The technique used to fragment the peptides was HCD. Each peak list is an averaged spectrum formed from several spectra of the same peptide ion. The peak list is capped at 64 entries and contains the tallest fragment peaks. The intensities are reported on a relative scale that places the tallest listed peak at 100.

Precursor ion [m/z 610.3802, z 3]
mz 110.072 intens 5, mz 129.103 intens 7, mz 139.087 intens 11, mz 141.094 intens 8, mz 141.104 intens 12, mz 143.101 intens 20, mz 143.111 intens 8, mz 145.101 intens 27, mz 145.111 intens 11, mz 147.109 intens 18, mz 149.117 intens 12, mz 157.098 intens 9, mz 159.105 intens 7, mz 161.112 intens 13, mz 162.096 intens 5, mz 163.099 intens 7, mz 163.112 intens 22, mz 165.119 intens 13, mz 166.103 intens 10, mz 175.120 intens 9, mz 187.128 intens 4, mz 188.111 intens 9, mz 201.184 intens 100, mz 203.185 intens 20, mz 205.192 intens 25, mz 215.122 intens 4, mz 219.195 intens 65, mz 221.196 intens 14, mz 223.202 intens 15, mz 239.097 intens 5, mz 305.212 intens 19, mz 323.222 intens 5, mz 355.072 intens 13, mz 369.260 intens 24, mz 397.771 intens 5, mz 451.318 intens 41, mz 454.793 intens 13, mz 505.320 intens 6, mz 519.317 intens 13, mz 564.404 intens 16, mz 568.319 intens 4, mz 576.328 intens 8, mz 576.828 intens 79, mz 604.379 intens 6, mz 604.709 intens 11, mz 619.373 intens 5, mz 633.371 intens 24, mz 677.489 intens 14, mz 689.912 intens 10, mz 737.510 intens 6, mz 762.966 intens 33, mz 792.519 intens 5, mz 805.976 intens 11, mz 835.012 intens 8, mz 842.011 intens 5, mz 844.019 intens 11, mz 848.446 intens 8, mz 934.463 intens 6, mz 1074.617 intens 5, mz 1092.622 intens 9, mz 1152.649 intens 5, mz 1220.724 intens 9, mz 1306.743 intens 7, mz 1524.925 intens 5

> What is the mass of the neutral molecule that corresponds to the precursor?
The value is 1828.119 Da, the product of (m/z − 1.00728) and 3.

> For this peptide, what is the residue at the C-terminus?
Lysine, i.e. K.

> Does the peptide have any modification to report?
Yes, the peptide carries an iTRAQ 8-plex tag on the N-terminus, an iTRAQ 8-plex tag on K1 and an iTRAQ 8-plex tag on K8.

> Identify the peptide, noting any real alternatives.
[iTRAQ8plex]-K[iTRAQ8plex]GNEDLLK[iTRAQ8plex]
Confidence: high

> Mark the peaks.
tag ion at 305.21; b1++ at 369.26; b2++ at 397.77; y1 at 451.32; b3++ at 454.79; b4++ at 519.32; y2 at 564.40; b5-NH3++ at 568.32; b5++ at 576.83; precursor-H2O+++ at 604.38; precursor-NH3+++ at 604.71; b6++ at 633.37; y3 at 677.49; b7++ at 689.91; b1 at 737.51; y4 at 792.52; y7-H2O at 1074.62; y7 at 1092.62; b5 at 1152.65

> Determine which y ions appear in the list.
y1, y2, y3, y4 and y7.

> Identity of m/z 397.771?
The ion observed at m/z 397.771 is b2++. It represents the first 2 residues (KG), charge 2+.

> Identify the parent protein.
L-cystine-binding protein TcyJ (tcyJ, P0AEM9), residues 230 to 237.